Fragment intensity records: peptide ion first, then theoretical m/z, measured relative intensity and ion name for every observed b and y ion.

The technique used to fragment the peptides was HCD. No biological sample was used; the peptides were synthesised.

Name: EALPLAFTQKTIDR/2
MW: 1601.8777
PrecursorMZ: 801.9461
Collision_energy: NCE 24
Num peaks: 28
175.119 5 y(1)
201.087 11 b(2)
290.146 1 y(2)
314.171 5 b(3)
403.230 1 y(3)
411.224 2 b(4)
504.278 3 y(4)
504.777 1 y(8)++
524.308 2 b(5)
540.296 2 y(9)++
595.345 4 b(6)
596.838 1 y(10)++
632.373 2 y(5)
645.364 100 y(11)++
701.906 14 y(12)++
737.425 3 y(13)++
742.413 2 b(7)
760.431 2 y(6)
843.461 1 b(8)
861.479 6 y(7)
971.520 1 b(9)
1008.547 7 y(8)
1079.584 6 y(9)
1099.615 1 b(10)
1192.668 2 y(10)
1200.662 1 b(11)
1289.721 12 y(11)
1428.773 1 b(13)

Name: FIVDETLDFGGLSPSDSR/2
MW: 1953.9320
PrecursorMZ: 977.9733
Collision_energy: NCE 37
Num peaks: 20
175.119 12 y(1)
261.160 44 b(2)
262.151 100 y(2)
360.228 3 b(3)
464.210 2 y(4)
475.255 6 b(4)
561.263 31 y(5)
604.298 2 b(5)
648.295 25 y(6)
705.345 2 b(6)
761.379 6 y(7)
818.400 14 y(8)
875.422 36 y(9)
1022.490 47 y(10)
1137.517 28 y(11)
1250.601 15 y(12)
1351.649 12 y(13)
1480.691 5 y(14)
1595.718 9 y(15)
1694.787 5 y(16)

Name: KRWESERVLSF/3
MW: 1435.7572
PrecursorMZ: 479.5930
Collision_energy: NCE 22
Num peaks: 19
166.086 63 y(1)
236.145 1 b(3)++
253.118 37 y(2)
285.203 1 b(2)
300.666 4 b(4)++
344.182 1 b(5)++
366.202 1 y(3)
408.704 1 b(6)++
419.227 8 y(7)++
486.754 4 b(7)++
536.288 7 b(8)++
576.788 1 y(9)++
592.830 66 b(9)++
600.325 1 b(4)
621.372 4 y(5)
636.346 100 b(10)++
654.838 6 y(10)++
750.414 2 y(6)
837.446 4 y(7)

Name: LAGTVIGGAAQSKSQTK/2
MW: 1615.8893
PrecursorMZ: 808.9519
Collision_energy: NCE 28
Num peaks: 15
147.113 11 y(1)
248.160 14 y(2)
343.198 12 b(4)
442.266 26 b(5)
463.251 22 y(4)
588.323 17 y(12)++
678.378 13 y(6)
688.381 12 y(14)++
716.891 22 y(15)++
752.410 10 y(16)++
806.437 10 y(7)
877.474 16 y(8)
1005.532 22 y(10)
1062.554 100 y(11)
1175.638 55 y(12)

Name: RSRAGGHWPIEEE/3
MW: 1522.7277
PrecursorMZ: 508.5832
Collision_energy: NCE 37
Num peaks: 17
148.060 30 y(1)
277.103 2 y(2)
293.164 3 b(6)++
361.694 81 b(7)++
400.242 1 b(3)
406.146 1 y(3)
454.734 100 b(8)++
503.260 36 b(9)++
528.300 1 b(5)
559.802 21 b(10)++
585.322 5 b(6)
616.282 4 y(5)
624.323 31 b(11)++
688.845 5 b(12)++
722.380 10 b(7)
802.362 1 y(6)
908.460 2 b(8)

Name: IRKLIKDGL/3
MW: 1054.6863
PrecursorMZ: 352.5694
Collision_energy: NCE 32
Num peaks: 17
132.102 67 y(1)
189.123 19 y(2)
199.647 4 b(3)++
256.189 27 b(4)++
270.192 29 b(2)
304.150 11 y(3)
312.731 4 b(5)++
376.779 27 b(6)++
398.287 100 b(3)
432.245 53 y(4)
434.292 10 b(7)++
462.803 30 b(8)++
471.808 14 y(8)++
511.371 58 b(4)
545.329 16 y(5)
624.456 48 b(5)
752.550 24 b(6)